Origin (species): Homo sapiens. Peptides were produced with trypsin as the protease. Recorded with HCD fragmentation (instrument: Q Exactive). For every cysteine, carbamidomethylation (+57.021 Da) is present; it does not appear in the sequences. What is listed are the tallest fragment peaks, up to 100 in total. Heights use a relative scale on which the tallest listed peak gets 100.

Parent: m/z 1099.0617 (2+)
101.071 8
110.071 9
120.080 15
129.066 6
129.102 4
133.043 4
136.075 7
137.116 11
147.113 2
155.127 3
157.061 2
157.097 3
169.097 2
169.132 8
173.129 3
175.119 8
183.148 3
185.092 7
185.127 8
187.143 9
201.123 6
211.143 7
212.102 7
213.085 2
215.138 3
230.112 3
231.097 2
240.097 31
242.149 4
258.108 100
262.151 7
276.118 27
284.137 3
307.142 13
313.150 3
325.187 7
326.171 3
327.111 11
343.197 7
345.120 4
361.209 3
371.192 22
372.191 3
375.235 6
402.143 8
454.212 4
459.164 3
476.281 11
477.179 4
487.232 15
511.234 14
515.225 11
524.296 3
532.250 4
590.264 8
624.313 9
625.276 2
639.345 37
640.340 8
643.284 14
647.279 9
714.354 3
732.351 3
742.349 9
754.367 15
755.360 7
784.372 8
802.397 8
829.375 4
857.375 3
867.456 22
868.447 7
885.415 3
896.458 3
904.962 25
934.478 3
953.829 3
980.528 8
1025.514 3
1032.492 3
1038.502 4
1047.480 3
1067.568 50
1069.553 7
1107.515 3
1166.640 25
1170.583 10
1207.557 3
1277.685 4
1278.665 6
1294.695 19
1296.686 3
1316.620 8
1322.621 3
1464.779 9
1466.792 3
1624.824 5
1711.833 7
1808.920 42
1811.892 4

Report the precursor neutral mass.
Subtract 1.00728 from the m/z and multiply the result by 2: 2196.109 Da.

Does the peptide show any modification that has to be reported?
No modification to report.

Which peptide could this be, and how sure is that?
SSTIPSCGLQVSIIDYTLSR [0.99]

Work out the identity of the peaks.
175.12 [y_1+ +R] | 262.15 [y_2+ +S] | 375.24 [y_3+ +L] | 476.28 [y_4+ +T] | 639.35 [y_5+ +Y] | 754.37 [y_6+ +D] | 867.46 [y_7+ +I] | 980.53 [y_8+ +I] | 1067.57 [y_9+ +S] | 1166.64 [y_10+ +V] | 1294.70 [y_11+ +Q] | 1624.82 [y_14+ +CGL] | 1808.92 [y_16+ +PS] | 904.96 [y_16++] | 276.12 [b_3+ +SST] | 896.46 [y_16-NH3++] | 157.06 [b_2-H2O+] | 258.11 [b_3-H2O+] | 371.19 [b_4-H2O+] | 885.42 [b_9-H2O+] | 157.10 [int PS-CO] | 173.13 [int SI-CO] | 183.15 [int IP-CO] | 185.09 [int PS] | 187.14 [int TI-CO] | 201.12 [int SI] | 211.14 [int IP] | 215.14 [int TI] | 242.15 [int LQ] | 327.11 [int PSC-H2O] | 345.12 [int PSC] | 402.14 [int PSCG] | 515.23 [int PSCGL] | 643.28 [int PSCGLQ] | 101.07 [imm Q] | 133.04 [imm C(cam)] | 136.08 [imm Y]

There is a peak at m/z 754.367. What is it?
m/z 754.367: y_6+, the last 6 residues (DYTLSR), charge 1+.

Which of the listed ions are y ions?
y1, y2, y3, y4, y5, y6, y7, y8, y9, y10, y11, y14 and y16.

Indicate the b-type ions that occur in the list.
b3.

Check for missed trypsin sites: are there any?
No, none.